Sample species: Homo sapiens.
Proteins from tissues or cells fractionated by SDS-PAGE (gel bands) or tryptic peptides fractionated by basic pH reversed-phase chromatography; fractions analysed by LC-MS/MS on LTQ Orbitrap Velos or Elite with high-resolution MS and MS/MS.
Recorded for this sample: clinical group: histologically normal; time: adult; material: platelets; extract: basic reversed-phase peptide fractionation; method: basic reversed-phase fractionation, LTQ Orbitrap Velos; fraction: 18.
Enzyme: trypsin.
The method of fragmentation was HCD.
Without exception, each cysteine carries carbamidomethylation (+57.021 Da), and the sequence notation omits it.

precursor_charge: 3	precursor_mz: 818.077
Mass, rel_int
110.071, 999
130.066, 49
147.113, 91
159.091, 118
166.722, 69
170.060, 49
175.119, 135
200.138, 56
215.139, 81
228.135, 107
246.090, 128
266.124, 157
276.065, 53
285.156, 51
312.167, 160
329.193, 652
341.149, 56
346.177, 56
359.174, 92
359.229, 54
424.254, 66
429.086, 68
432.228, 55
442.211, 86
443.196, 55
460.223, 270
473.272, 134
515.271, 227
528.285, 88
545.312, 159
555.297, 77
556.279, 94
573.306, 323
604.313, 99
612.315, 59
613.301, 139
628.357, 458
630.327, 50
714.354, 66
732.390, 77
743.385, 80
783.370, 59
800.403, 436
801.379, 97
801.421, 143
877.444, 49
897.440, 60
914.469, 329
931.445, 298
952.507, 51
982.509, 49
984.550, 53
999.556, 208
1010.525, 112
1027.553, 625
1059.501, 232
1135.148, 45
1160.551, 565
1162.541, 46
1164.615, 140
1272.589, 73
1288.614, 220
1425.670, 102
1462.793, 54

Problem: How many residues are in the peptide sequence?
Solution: 21 residues long.

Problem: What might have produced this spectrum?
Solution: [+43.0058]-RETVGQSLLHQTQMGDIWPGR
P(correct): 99%

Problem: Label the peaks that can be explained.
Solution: {"H immonium": 110.071, "W immonium": 159.091, "y1": 175.119, "int(HQ)": 266.124, "int(VGQ)": 285.156, "y3-NH3": 312.167, "y3": 329.193, "y4": 515.271, "y5": 628.357, "b6": 714.354, "y6": 743.385, "b7-H2O": 783.370, "y7": 800.403, "b7": 801.379, "b8-NH3": 897.440, "b8": 914.469, "y8": 931.445, "a9": 999.556, "b9-NH3": 1010.525, "b9": 1027.553, "y9": 1059.501, "y10": 1160.551, "b10": 1164.615, "y11": 1288.614, "y12": 1425.670}

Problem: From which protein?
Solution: Synaptotagmin-like protein 4 (SYTL4, Q96C24), residues 149 to 169.